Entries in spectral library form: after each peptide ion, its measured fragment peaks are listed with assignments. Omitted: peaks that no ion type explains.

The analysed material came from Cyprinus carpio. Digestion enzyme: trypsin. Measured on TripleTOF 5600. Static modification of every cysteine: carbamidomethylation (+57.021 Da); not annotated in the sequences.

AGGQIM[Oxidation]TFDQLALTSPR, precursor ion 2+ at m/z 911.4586
(120.078,9) F immonium;
(175.119,13) y1;
(242.152,12) int QI;
(243.109,17) int GGQ;
(261.127,20) int IM[Oxidation];
(359.209,12) y3;
(427.231,13) b5;
(460.254,21) y4;
(573.337,46) y5;
(644.375,68) y6;
(868.482,21) y8-NH3;
(885.503,33) y8;
(902.450,13) parent-H2O^2;
(1000.522,29) y9;
(1248.667,100) y11;
(1377.659,12) y12-H2O;
(1395.702,21) y12;
(1508.750,17) y13
Match probability: 0.99

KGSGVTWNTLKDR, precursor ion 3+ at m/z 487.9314
(418.240,100) y3;
(429.252,46) b5;
(531.329,72) y4;
(595.310,28) y10^2;
(632.370,28) y5;
(658.345,35) y12-H2O^2;
(667.351,50) y12^2;
(728.409,42) y6-H2O;
(746.416,98) y6;
(914.484,28) y7-H2O;
(932.483,42) y7;
(1015.529,28) y8-H2O;
(1033.556,36) y8
Match probability: 0.99

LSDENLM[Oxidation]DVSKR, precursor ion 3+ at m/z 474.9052
(104.052,16) M immonium;
(173.128,24) a2;
(183.113,16) b2-H2O;
(201.123,16) b2;
(390.246,58) y3;
(489.310,32) y4;
(604.338,41) y5;
(611.798,50) y10^2;
(655.311,100) y11^2;
(914.509,25) y8-CH4SO;
(978.501,16) y8
Match probability: 0.90

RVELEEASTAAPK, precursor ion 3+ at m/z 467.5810
(244.167,71) y2;
(297.195,11) y3-H2O;
(305.170,21) b5-H2O^2;
(315.200,59) y3;
(385.219,64) b3;
(487.283,47) y5;
(498.302,100) b4;
(574.317,60) y6;
(627.356,55) b5;
(645.357,27) y7;
(756.388,86) b6;
(757.379,43) y8-NH3;
(774.402,26) y8;
(809.401,11) b7-H2O;
(997.498,16) b9-H2O
Match probability: 0.90